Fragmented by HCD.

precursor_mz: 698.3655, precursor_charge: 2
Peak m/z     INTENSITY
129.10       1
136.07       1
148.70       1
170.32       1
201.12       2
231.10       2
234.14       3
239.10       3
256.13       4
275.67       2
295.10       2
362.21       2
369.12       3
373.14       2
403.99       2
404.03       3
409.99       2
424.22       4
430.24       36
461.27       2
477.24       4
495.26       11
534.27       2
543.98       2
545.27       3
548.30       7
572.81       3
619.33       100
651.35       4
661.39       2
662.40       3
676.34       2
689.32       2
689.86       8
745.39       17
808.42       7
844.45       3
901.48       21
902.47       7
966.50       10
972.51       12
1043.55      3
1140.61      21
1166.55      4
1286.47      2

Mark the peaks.
430.24: y4
545.27: y5
745.39: y7
844.45: y8
901.48: y9
972.51: y10
1043.55: y11
1140.61: y12
619.33: y13++
256.13: b3
424.22: b5
495.26: b6
651.35: b8
966.50: b11
477.24: b6-H2O
534.27: b7-H2O
689.86: p-NH3++
201.12: internal SL

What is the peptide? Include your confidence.
TGPPAAGVSLDPSAR 99%